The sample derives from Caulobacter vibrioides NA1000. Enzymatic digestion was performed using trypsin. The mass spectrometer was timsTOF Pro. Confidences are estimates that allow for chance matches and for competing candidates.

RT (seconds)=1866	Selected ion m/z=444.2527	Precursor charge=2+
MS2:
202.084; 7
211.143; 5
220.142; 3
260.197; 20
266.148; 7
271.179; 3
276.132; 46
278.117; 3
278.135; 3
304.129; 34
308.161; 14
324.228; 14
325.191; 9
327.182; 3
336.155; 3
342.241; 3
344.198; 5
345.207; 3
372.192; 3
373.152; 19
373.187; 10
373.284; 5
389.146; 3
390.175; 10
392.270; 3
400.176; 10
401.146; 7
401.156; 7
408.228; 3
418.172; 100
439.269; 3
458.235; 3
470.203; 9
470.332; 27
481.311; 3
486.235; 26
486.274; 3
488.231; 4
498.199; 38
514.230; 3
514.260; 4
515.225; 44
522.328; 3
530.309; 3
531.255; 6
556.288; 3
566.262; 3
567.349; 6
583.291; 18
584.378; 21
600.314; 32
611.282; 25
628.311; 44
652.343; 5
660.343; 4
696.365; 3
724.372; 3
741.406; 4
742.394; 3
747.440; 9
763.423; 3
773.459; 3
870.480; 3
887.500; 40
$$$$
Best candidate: (pyro)-QFLQGALK
ID confidence: 35%
Annotated peaks:
* 260.197 = y2
* 372.192 = b3
* 628.311 = b6
* 741.406 = b7
* 611.282 = b6-NH3
* 724.372 = b7-NH3
* 344.198 = a3
* 600.314 = a6
* 887.500 = p